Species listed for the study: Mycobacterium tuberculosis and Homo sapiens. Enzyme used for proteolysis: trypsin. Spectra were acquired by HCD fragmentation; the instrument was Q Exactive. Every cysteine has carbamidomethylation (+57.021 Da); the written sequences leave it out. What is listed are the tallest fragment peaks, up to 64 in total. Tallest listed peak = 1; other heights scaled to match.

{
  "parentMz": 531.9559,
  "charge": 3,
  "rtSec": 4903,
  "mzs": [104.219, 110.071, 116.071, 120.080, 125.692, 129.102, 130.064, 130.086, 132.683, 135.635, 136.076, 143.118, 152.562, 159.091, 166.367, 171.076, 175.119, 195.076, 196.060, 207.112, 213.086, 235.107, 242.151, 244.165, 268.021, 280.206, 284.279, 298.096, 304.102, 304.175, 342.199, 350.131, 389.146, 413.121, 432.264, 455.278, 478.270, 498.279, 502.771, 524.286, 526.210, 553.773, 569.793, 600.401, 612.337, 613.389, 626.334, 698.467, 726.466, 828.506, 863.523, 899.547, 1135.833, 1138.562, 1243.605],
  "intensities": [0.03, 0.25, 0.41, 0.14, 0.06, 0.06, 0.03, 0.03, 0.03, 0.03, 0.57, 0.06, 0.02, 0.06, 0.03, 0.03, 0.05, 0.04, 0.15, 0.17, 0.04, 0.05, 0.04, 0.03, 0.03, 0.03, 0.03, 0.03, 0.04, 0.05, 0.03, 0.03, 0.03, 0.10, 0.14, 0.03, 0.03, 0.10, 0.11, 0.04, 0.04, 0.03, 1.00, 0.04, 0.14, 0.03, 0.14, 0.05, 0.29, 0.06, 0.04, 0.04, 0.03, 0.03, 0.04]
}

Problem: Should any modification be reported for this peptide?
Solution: The answer is no.

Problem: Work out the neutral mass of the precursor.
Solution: The m/z less the proton mass (1.00728), all multiplied by 3, is 1592.846 Da.

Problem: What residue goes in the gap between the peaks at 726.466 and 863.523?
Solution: Difference 137.057, in line with histidine (H) (residue mass 137.059).

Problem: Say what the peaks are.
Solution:
116.071	y1+
304.175	b2+
726.466	b6+
863.523	b7+
432.264	b7++
569.793	b9++
626.334	b10++
213.086	y2-NH3+
698.467	a6+
298.096	HC internal
342.199	DLI internal
389.146	CDL internal
413.121	HCD internal
110.071	immonium H
120.080	immonium F

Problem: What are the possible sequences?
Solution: FRVPLLHCDLINP [99%]

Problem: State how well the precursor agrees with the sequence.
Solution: m/z calculated: 531.9572. Resulting error: -2.4 ppm.

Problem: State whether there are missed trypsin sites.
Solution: The chain stayed uncut after R2, which makes 1.

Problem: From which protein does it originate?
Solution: Eosinophil cationic protein (RNASE3, P12724, Homo sapiens), residues 103 to 115.